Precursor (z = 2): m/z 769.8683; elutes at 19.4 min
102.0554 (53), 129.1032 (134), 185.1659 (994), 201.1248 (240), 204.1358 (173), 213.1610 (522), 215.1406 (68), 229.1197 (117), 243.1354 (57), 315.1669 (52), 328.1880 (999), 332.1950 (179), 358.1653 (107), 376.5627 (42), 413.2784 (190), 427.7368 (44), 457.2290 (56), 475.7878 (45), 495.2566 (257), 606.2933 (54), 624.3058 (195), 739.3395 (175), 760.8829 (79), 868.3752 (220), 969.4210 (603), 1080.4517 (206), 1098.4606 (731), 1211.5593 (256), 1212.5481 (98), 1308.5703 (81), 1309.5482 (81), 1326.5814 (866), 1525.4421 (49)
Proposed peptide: LVDIETEDEYQGK
Confidence in the match: 0.99
Modified residues: none | Share of listed intensity explained: 93% | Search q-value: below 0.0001 | Taxon: Acididesulfobacillus acetoxydans | Observed mass: 1537.722 Da | Order not shown by the fragments: L1-V2, G12-K13
Annotation: imm(E) (102.0554), y1-H2O (129.1032), a2 (185.1659), internal DI-CO (201.1248), y2 (204.1358), b2 (213.1610), internal IE-CO (215.1406), internal DI (229.1197), internal IE (243.1354), y3-NH3 (315.1669), b3 (328.1880), y3 (332.1950), internal DIE (358.1653), internal VDIE (457.2290), y4 (495.2566), y5-H2O (606.2933), y5 (624.3058), y6 (739.3395), y7 (868.3752), y8 (969.4210), y9-H2O (1080.4517), y9 (1098.4606), y10 (1211.5593), y11-H2O (1308.5703), y11-NH3 (1309.5482), y11 (1326.5814)

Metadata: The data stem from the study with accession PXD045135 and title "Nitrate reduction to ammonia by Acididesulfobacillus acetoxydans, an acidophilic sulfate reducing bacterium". Species: Acididesulfobacillus acetoxydans. Recorded for this sample: strain: DSM 29876; material: cells; medium: anoxic basal medium with glycerol and yeast extract; time: mid-exponential phase; treatment: nitrate as electron acceptor (20 mM nitrate). Proteins were cut into peptides with trypsin. For these measurements the instrument was Orbitrap Exploris 480 and fragmentation was done by HCD.